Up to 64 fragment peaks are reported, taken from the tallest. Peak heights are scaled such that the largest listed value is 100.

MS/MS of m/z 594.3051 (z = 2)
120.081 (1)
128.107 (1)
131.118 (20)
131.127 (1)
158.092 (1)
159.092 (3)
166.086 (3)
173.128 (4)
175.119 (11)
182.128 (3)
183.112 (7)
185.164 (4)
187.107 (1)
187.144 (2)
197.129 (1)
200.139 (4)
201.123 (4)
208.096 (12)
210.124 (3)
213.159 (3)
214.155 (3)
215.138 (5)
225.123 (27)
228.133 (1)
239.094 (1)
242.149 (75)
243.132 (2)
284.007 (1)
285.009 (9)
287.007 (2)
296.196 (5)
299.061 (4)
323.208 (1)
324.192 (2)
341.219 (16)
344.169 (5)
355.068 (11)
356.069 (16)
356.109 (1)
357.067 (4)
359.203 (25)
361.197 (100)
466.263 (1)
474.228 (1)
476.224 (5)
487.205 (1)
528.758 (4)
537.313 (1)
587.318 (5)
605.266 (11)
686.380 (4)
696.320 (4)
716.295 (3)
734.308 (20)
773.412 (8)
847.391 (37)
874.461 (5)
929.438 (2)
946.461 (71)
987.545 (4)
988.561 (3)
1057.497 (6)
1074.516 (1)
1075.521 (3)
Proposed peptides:
- IQVLEEDWR	99%
PTMs: none
Calculated monoisotopic mass: 1186.5982 Da
Cleavages seen: 8 of 8
Source protein: Caspase recruitment domain-containing protein 9 (CARD9, Q9H257)
Position in protein: 280-288
Observed mass: 1186.596 Da
Stretches of unproven order: none
Annotation: 361.197 is y2, 242.149 is b2, 946.461 is y7, 847.391 is y6, 225.123 is b2-NH3, 734.308 is y5, 341.219 is b3, 175.119 is y1, 605.266 is y4, 1057.497 is y8-NH3, 476.224 is y3, 215.138 is int(LE-CO), 344.169 is y2-NH3, 528.758 is y8-H2O 2+, 200.139 is int(QV-CO), 185.164 is int(VL-CO), 159.092 is imm(W), 716.295 is y5-H2O, 214.155 is a2, 213.159 is int(VL), 243.132 is int(LE), 929.438 is y7-NH3, 324.192 is b3-NH3, 323.208 is b3-H2O, 158.092 is y1-NH3, 1074.516 is y8, 487.205 is int(LEED), 228.133 is int(QV)
Probably mixed in: VTLTSVIDPSR [z=2] - 201.123 is b2, 359.203 is y3, 474.228 is y4, 686.380 is y6, 773.412 is y7, 874.461 is y8, 987.545 is y9

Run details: The sample was prepared from Homo sapiens. Precursors were fragmented using HCD.